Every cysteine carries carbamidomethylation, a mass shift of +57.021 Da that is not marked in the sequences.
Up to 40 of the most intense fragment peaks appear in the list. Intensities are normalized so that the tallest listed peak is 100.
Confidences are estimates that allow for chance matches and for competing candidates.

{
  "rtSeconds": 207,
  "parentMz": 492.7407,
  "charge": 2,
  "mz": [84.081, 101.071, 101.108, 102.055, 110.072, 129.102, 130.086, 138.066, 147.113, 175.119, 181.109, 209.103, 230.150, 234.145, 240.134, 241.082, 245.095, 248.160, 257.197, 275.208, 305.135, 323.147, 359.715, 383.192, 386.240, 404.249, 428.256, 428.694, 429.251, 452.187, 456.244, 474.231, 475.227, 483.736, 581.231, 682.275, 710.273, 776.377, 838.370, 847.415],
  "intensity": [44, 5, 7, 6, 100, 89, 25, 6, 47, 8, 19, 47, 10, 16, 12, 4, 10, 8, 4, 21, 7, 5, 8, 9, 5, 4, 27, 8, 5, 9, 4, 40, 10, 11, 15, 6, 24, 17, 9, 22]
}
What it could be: {"HANEEEKK": "confident"}
Theoretical neutral mass: 983.4672 Da | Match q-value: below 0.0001 | From protein: Villin-1 (VIL1, P09327) | Residues: 665-672 | Taxon: Homo sapiens | Neutral mass: 983.467 Da | Order taken from the database: none
Ion assignments:
m/z 110.072: imm. H
m/z 129.102: y(1)-18
m/z 147.113: y(1)
m/z 209.103: b(2)
m/z 84.081: imm. K-17
m/z 130.086: y(1)-17
m/z 710.273: b(6)
m/z 847.415: y(7)
m/z 275.208: y(2)
m/z 181.109: a(2)
m/z 776.377: y(6)
m/z 581.231: b(5)
m/z 483.736: precursor-18^2
m/z 452.187: b(4)
m/z 838.370: b(7)
m/z 305.135: b(3)-18
m/z 101.108: imm. K
m/z 682.275: a(6)
m/z 102.055: imm. E
m/z 323.147: b(3)
m/z 386.240: y(3)-18
m/z 404.249: y(3)
m/z 257.197: y(2)-18

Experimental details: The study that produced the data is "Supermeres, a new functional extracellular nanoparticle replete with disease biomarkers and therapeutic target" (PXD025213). The sample under study is from Homo sapiens. The protease used was trypsin. The instrument was Q Exactive Plus, and the fragmentation method was HCD.